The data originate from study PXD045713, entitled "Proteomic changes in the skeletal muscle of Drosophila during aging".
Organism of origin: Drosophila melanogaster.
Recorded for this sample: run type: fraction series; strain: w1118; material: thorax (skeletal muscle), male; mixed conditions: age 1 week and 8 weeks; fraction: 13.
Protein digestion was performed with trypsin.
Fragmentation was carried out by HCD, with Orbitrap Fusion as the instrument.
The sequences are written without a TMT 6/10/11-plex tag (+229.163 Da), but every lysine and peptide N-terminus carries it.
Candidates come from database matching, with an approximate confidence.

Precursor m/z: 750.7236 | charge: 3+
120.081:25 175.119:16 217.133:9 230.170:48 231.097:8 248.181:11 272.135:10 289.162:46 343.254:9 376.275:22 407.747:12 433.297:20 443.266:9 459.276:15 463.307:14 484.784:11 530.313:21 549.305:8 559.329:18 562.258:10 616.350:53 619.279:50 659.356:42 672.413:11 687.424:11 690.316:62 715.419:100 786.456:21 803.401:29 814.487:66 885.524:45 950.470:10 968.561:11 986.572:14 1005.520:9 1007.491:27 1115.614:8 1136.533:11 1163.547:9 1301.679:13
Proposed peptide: LGSEVVATEQGFIAGGTDNR (0.99)
Modifications: only the fixed ones
Elemental formula: C93[13C]4H157N26[15N]O34
Share of listed intensity explained: 70%
Cleavages seen: 15 of 19
Neutral mass: 2249.149 Da
What each peak is: 175.119 [y1+], 289.162 [y2+], 562.258 [y5+], 619.279 [y6+], 690.316 [y7+], 803.401 [y8+], 950.470 [y9+], 1007.491 [y10+], 343.254 [b1+], 616.350 [b4+], 715.419 [b5+], 814.487 [b6+], 885.524 [b7+], 986.572 [b8+], 1115.614 [b9+], 272.135 [y2-NH3+], 968.561 [b8-H2O+], 687.424 [a5+], 231.097 [internal TE], 120.081 [imm F], 230.170 [intact tag]